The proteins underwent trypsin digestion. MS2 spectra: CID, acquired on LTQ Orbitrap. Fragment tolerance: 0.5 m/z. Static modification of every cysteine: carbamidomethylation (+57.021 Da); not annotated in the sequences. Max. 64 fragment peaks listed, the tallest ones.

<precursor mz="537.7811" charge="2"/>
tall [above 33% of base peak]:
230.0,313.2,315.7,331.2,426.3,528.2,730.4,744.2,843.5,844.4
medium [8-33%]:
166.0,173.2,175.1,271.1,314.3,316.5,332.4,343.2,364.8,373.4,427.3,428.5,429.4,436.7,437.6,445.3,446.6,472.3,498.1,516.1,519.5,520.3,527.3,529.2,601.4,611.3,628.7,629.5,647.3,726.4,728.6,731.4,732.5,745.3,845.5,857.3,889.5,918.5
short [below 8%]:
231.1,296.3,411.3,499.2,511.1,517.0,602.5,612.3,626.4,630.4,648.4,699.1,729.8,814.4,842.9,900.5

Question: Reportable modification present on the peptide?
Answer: No modification to report.

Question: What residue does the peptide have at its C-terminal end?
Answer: R, that is, arginine.

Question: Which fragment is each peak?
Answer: 173.2 [a2], 175.1 [y1], 313.2 [y2-H2O], 315.7 [y5^2], 331.2 [y2], 373.4 [y6^2], 445.3 [b4], 498.1 [b5-H2O], 499.2 [b5-H2O iso1], 516.1 [b5], 611.3 [b6-H2O], 629.5 [b6], 726.4 [b7-H2O], 744.2 [b7], 900.5 [b8]

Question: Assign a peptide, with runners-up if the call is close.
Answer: SLEDALDRR
Match probability: 99%
Lower-ranked matches: -

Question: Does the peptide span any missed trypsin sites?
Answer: 1; cleavage was missed after R8.

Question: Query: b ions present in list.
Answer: b4, b5, b6, b7 and b8.

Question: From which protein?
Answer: Glycosyltransferase family 2 protein (FXB42_03575, A0A5D0WUT0, Acetobacterium wieringae), residues 413 to 421 (other genes whose proteins hold it: 1).